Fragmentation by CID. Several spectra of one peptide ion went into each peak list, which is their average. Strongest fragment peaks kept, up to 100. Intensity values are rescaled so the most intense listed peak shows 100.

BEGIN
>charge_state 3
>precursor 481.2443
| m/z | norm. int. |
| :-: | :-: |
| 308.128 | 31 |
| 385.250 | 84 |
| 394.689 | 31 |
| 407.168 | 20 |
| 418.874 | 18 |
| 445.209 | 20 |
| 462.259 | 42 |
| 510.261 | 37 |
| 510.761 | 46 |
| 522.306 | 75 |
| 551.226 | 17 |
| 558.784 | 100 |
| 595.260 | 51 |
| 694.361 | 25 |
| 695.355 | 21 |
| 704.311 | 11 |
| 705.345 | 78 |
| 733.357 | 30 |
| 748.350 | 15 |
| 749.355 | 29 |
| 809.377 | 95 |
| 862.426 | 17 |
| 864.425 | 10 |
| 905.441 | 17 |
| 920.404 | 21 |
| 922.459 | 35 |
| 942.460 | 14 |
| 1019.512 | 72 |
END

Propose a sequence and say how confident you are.
STHPPLDGDHPLR - secure

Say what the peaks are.
b3-H2O+ 308.128 | y3+ 385.250 | y9++ 510.261 | y9++ isotope 510.761 | y4+ 522.306 | y10++ 558.784 | int(PPLDGD) 595.260 | b7+ 748.350 | y7+ 809.377 | y8-NH3+ 905.441 | b9+ 920.404 | y8+ 922.459 | y9+ 1019.512

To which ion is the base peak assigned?
m/z 558.784 is identified as y10++, representing the last 10 residues (PPLDGDHPLR), charge 2+.

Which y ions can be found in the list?
y3, y4, y7, y8, y9 and y10.